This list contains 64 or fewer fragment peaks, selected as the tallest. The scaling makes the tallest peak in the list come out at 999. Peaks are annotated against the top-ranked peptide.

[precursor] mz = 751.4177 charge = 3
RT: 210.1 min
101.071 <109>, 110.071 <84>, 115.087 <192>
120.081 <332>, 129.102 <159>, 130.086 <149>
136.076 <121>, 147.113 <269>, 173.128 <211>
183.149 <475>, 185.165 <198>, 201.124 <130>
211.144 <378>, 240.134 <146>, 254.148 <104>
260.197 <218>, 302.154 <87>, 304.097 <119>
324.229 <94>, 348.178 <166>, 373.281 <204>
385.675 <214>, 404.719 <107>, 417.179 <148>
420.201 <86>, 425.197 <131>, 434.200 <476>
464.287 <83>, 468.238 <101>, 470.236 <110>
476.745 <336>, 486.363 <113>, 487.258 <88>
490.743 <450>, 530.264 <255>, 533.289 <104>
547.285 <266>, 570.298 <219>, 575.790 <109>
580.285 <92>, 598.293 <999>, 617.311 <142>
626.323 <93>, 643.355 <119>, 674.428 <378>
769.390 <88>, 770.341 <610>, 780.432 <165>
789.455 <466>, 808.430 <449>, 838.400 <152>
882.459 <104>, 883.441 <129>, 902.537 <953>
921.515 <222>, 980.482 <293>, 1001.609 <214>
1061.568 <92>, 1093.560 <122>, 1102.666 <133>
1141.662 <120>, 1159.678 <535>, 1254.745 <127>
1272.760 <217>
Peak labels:
Imm-Q: 101.071
y1-H2O: 129.102
y1-NH3: 130.086
y1: 147.113
int. TV-CO: 173.128
int. PL-CO: 183.149
int. TV: 201.124
int. PL: 211.144
y2: 260.197
int. GML: 302.154
int. DGM: 304.097
int. PLL: 324.229
y3: 373.281
b7^2+: 385.675
int. IDGM: 417.179
b8-H2O^2+: 425.197
b8^2+: 434.200
int. PRES: 470.236
y4: 486.363
b9^2+: 490.743
b10^2+: 547.285
b11^2+: 575.790
int. PRESQ: 598.293
b12-H2O^2+: 617.311
b12^2+: 626.323
y6: 674.428
b7: 770.341
y7: 789.455
y8: 902.537
b9: 980.482
y9: 1001.609
b10: 1093.560
y10: 1102.666
y11-H2O: 1141.662
y11: 1159.678
y12-H2O: 1254.745
y12: 1272.760
Match: GDPRESQPLLGTVIDGMLLLK [secure, 99%]
Mods: none | Precursor error: +3.0 ppm | Explained intensity: 70% | Protein match: Liver carboxylesterase 1 (CES1, P23141)

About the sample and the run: The sample analysed here came from Homo sapiens. Sample details: method: Q Exactive, LC-MS/MS. Fragmentation method: HCD.